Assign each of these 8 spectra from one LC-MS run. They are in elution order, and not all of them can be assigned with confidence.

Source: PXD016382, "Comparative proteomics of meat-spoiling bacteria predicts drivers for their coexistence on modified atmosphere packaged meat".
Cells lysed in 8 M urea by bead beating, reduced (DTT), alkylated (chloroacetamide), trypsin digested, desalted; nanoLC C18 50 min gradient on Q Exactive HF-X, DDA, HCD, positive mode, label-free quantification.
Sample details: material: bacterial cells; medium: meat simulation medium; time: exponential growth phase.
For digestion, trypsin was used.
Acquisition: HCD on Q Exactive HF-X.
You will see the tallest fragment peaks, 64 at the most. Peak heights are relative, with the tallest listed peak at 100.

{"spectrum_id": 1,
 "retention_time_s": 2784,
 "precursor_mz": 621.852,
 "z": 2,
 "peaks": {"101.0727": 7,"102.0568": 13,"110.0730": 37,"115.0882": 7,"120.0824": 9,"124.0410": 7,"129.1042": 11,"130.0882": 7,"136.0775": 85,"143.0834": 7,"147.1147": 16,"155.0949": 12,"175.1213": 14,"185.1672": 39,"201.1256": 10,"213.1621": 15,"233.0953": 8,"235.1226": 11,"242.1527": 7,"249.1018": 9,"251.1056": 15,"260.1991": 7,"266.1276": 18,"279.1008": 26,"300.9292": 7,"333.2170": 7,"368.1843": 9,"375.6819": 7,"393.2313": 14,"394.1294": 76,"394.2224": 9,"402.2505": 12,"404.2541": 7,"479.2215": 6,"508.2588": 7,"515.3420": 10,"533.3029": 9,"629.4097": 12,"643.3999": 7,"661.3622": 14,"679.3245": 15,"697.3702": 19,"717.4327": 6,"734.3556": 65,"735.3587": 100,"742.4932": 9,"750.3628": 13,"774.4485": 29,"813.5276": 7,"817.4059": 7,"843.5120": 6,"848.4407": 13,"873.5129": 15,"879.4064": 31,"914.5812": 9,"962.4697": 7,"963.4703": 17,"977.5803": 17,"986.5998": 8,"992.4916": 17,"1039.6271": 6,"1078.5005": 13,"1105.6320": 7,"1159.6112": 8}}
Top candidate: HQFISLQELK
Assignment confidence: fairly high
Mods: none; Formula: C57H91N15O16; Explained intensity: 16%; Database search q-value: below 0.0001; Measured neutral mass: 1241.689 Da
Ion assignments: 147.1147: y1 +K, 260.1991: y2 +L, 717.4327: y6, 977.5803: y8 +FI, 1105.6320: y9 +Q, 266.1276: b2 +HQ, 129.1042: y1-H2O, 130.0882: y1-NH3, 249.1018: b2-NH3, 101.0727: imm. Q, 102.0568: imm. E, 110.0730: imm. H, 120.0824: imm. F
Further peaks fit a co-eluting peptide: HLQDGQAELVLQEASVK (3+), giving 333.2170: y3, 404.2541: y4, 661.3622: y6, 679.3245: b6, 750.3628: b7, 774.4485: y7, 873.5129: y8, 879.4064: b8, 986.5998: y9, 992.4916: b9

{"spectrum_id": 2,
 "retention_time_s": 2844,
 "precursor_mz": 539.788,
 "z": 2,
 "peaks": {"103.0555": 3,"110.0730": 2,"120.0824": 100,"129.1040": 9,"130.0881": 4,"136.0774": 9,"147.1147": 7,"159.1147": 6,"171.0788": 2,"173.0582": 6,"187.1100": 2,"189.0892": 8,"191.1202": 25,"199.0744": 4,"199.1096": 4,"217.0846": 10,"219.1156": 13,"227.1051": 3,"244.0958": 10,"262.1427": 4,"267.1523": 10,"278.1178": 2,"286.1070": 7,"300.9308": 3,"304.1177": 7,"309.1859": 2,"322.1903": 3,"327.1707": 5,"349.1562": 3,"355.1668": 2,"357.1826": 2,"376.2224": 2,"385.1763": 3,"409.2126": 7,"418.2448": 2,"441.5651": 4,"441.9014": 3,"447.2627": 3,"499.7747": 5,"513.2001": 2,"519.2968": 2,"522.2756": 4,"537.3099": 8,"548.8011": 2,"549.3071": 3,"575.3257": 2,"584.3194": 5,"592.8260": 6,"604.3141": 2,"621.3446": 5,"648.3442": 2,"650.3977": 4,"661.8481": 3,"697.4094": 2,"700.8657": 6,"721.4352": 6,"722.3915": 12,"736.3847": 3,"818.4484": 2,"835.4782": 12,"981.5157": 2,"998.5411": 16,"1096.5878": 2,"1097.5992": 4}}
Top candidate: DGALTVAEFR
Assignment confidence: high
Mods: none; Formula: C47H75N13O16; Explained intensity: 38%; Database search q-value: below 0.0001; Measured neutral mass: 1077.561 Da
Ion assignments: 322.1903: y2 +FR, 522.2756: y4 +AE, 621.3446: y5 +V, 722.3915: y6 +T, 835.4782: y7 +L, 418.2448: y7^2, 173.0582: b2 +DG, 244.0958: b3 +A, 357.1826: b4 +L, 604.3141: y5-NH3, 818.4484: y7-NH3, 120.0824: imm. F
Further peaks fit a co-eluting peptide: FASESVYNAIKFDK (3+), giving 147.1147: y1, 219.1156: b2, 262.1427: y2, 409.2126: y3, 537.3099: y4, 650.3977: y5, 721.4352: y6, 998.5411: y8

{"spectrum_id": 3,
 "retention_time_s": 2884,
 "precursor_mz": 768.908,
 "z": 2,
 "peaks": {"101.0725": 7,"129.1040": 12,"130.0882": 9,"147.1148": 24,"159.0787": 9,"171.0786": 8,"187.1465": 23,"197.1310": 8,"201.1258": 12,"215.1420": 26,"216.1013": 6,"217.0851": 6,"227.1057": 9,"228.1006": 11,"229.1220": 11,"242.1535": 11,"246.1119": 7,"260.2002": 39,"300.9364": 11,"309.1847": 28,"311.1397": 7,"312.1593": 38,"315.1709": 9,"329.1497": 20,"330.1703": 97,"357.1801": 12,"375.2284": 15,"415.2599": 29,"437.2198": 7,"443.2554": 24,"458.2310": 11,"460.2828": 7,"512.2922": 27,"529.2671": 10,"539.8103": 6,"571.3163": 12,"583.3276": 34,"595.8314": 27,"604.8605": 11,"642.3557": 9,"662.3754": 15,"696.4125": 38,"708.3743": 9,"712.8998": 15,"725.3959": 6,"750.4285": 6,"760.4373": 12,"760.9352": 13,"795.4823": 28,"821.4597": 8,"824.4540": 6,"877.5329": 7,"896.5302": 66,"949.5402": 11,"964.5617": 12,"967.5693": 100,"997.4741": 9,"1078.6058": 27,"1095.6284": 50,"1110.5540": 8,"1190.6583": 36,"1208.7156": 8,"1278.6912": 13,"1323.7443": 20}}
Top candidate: TGSTPESGAAFTGIIK
Assignment confidence: fairly high
Mods: none; Formula: C67H109N17O24; Explained intensity: 18%; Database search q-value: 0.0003; Measured neutral mass: 1535.801 Da
Ion assignments: 147.1148: y1 +K, 260.2002: y2 +I, 877.5329: y9, 964.5617: y10 +S, 1190.6583: y12 +PE, 595.8314: y12^2, 159.0787: b2 +TG, 246.1119: b3 +S, 129.1040: y1-H2O, 130.0882: y1-NH3, 228.1006: b3-H2O, 329.1497: b4-H2O
Further peaks fit a co-eluting peptide: LTDLQATVLAHDIK (2+), giving 215.1420: b2, 330.1703: b3, 375.2284: y3, 443.2554: b4, 512.2922: y4, 571.3163: b5, 583.3276: y5, 642.3557: b6, 696.4125: y6, 795.4823: y7, 896.5302: y8, 967.5693: y9, 1095.6284: y10, 1208.7156: y11, 1278.6912: b12, 1323.7443: y12

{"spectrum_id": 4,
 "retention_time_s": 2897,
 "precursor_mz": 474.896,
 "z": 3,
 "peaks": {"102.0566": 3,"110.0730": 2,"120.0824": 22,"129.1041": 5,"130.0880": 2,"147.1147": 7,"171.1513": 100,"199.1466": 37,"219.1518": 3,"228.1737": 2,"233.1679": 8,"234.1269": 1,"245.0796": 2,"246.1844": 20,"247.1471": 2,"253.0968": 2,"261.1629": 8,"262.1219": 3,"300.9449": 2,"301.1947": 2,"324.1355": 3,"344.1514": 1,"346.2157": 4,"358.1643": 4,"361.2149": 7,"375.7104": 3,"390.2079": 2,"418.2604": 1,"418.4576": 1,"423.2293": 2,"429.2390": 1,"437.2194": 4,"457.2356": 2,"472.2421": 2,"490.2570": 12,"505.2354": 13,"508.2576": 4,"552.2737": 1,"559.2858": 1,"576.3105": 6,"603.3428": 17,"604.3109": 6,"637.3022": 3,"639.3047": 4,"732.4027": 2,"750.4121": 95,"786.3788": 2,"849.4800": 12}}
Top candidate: HDALAEFSEFEK
Assignment confidence: fairly high
Mods: none; Formula: C64H91N15O22; Explained intensity: 15%; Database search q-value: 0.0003; Measured neutral mass: 1421.666 Da
Ion assignments: 147.1147: y1 +K, 423.2293: y3 +FE, 552.2737: y4 +E, 639.3047: y5 +S, 786.3788: y6 +F, 253.0968: b2 +HD, 324.1355: b3 +A, 437.2194: b4 +L, 508.2576: b5 +A, 637.3022: b6 +E, 129.1041: y1-H2O, 130.0880: y1-NH3, 102.0566: imm. E, 110.0730: imm. H, 120.0824: imm. F
Further peaks fit a co-eluting peptide: VVFLEDVK (2+), giving 199.1466: b2, 246.1844: y2, 346.2157: b3, 361.2149: y3, 490.2570: y4, 603.3428: y5, 750.4121: y6, 849.4800: y7

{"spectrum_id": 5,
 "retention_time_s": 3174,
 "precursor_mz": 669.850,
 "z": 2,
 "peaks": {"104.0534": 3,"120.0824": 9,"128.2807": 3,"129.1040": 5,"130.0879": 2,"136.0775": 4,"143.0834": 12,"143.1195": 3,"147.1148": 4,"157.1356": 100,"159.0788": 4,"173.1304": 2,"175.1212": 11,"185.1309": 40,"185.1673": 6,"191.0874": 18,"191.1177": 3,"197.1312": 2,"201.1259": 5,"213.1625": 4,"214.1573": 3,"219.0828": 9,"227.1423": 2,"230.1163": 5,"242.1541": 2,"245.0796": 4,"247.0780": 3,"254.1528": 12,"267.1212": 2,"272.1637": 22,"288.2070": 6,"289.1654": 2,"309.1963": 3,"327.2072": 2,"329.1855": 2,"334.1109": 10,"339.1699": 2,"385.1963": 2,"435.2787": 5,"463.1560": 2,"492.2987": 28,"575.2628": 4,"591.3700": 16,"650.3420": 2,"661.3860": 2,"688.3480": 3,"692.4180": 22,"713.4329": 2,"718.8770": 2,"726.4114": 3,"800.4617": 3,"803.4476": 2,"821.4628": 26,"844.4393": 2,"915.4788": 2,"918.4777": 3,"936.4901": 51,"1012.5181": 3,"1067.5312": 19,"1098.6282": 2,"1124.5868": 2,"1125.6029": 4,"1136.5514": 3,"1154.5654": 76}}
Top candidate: AISMDETVGFIR
Assignment confidence: high
Mods: none; Formula: C58H95N15O19S; Explained intensity: 82%; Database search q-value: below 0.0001; Measured neutral mass: 1337.685 Da
Ion assignments: 175.1212: y1 +R, 288.2070: y2 +I, 435.2787: y3 +F, 492.2987: y4 +G, 591.3700: y5 +V, 692.4180: y6 +T, 821.4628: y7 +E, 936.4901: y8 +D, 1067.5312: y9 +M, 1154.5654: y10 +S, 185.1309: b2 +AI, 272.1637: b3 +S, 803.4476: y7-H2O, 918.4777: y8-H2O, 1136.5514: y10-H2O, 254.1528: b3-H2O, 385.1963: b4-H2O, 157.1356: a2, 173.1304: internal-IS-CO, 191.0874: internal-SM-CO, 201.1259: internal-IS, 219.0828: internal-SM, 245.0796: internal-DE, 247.0780: internal-MD, 334.1109: internal-SMD, 463.1560: internal-SMDE, 104.0534: imm. M, 120.0824: imm. F

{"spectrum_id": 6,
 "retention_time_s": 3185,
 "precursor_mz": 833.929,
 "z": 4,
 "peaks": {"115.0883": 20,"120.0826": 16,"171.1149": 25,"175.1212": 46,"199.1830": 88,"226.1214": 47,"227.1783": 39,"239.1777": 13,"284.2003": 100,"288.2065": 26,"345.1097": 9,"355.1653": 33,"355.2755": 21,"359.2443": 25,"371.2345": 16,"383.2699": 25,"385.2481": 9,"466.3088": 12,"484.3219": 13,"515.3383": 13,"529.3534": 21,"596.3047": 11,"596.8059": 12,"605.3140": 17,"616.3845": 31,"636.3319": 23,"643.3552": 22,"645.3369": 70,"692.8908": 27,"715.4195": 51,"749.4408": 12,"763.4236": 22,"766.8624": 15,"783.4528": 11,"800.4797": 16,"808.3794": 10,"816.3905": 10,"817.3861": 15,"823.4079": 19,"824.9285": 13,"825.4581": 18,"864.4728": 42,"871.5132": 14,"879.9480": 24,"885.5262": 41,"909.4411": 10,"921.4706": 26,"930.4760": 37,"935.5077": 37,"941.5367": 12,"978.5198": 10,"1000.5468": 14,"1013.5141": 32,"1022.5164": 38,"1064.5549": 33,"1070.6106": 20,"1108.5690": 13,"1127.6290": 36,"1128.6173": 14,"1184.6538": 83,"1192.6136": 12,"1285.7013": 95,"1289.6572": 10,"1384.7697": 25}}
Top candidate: LIGADDFYDKHAGELLTPSPQEATM(ox)TNLIR
Assignment confidence: high
Mods: oxidation on M25; Formula: C146H230N38O49S; Explained intensity: 53%; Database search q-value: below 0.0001; Protein match: Ribosome biogenesis GTPase YqeH (yqeH, A0AB35FXV2); Measured neutral mass: 3331.687 Da
Ion assignments: 175.1212: y1 +R, 288.2065: y2 +I, 515.3383: y4 +NL, 616.3845: y5 +T, 763.4236: y6 +M(ox), 864.4728: y7 +T, 935.5077: y8 +A, 1064.5549: y9 +E, 1192.6136: y10 +Q, 596.8059: y10^2, 1289.6572: y11 +P, 645.3369: y11^2, 227.1783: b2 +LI, 284.2003: b3 +G, 766.8624: b14^2, 823.4079: b15^2 +L, 879.9480: b16^2 +L, 930.4760: b17^2 +T, 1022.5164: b19^2 +PS, 871.5132: y8-CH4SO, 1128.6173: y10-CH4SO, 636.3319: y11-H2O^2, 921.4706: b17-H2O^2, 1013.5141: b19-H2O^2, 199.1830: a2, 226.1214: internal-PQ, 355.1653: internal-PQE, 120.0826: imm. F
Further peaks fit a co-eluting peptide: VAIVTGGGQGIGEGIALR (2+), giving 171.1149: b2, 359.2443: y3, 383.2699: b4, 484.3219: b5, 529.3534: y5, 715.4195: y7, 885.5262: y9, 1070.6106: y11, 1127.6290: y12, 1184.6538: y13, 1285.7013: y14, 1384.7697: y15

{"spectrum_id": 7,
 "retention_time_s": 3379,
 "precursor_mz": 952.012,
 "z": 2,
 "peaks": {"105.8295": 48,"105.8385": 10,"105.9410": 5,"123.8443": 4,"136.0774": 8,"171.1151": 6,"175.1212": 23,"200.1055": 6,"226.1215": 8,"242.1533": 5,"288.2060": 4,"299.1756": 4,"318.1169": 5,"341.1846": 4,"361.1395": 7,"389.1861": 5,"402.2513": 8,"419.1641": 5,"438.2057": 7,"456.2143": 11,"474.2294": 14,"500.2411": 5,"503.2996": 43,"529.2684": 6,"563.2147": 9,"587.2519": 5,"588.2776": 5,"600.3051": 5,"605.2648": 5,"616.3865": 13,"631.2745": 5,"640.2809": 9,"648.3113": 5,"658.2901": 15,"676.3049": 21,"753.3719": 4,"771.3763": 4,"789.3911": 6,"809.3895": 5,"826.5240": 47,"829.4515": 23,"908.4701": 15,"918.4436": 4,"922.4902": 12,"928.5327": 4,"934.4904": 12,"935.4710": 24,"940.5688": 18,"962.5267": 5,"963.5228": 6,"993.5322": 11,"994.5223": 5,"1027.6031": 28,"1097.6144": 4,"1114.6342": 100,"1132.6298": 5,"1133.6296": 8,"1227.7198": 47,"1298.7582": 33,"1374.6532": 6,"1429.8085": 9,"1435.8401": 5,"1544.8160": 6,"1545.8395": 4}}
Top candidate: LGSTDMAISSNPLITNLR
Assignment confidence: high
Mods: none; Formula: C80H139N23O28S; Explained intensity: 61%; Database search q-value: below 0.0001; Protein match: FAD/NAD(P)-binding protein (KIJ07_00755, A0ABS7V1Y4); Measured neutral mass: 1902.009 Da
Ion assignments: 175.1212: y1 +R, 288.2060: y2 +L, 402.2513: y3 +N, 503.2996: y4 +T, 616.3865: y5 +I, 826.5240: y7 +PL, 940.5688: y8 +N, 1027.6031: y9 +S, 1114.6342: y10 +S, 1227.7198: y11 +I, 1298.7582: y12 +A, 1429.8085: y13 +M, 1544.8160: y14 +D, 171.1151: b2 +LG, 474.2294: b5 +STD, 605.2648: b6 +M, 676.3049: b7 +A, 789.3911: b8 +I, 1097.6144: y10-NH3, 341.1846: b4-H2O, 456.2143: b5-H2O, 587.2519: b6-H2O, 658.2901: b7-H2O, 771.3763: b8-H2O, 648.3113: a7, 318.1169: internal-DMA, 361.1395: internal-GSTD, 419.1641: internal-TDMA

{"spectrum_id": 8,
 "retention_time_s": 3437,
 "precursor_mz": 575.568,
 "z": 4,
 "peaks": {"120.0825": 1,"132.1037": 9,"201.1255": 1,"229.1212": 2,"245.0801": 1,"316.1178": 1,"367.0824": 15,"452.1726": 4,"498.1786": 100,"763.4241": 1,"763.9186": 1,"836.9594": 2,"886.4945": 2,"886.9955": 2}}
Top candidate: LDEAVVFDSLTKDELHQIVK
Assignment confidence: low
Measured neutral mass: 2298.243 Da
Ion assignments: 763.4241: y13^2, 836.9594: y14^2 +F, 886.4945: y15^2 +V, 229.1212: b2 +LD, 201.1255: a2, 120.0825: imm. F, 763.9186: y13^2 iso1, 886.9955: y15^2 iso1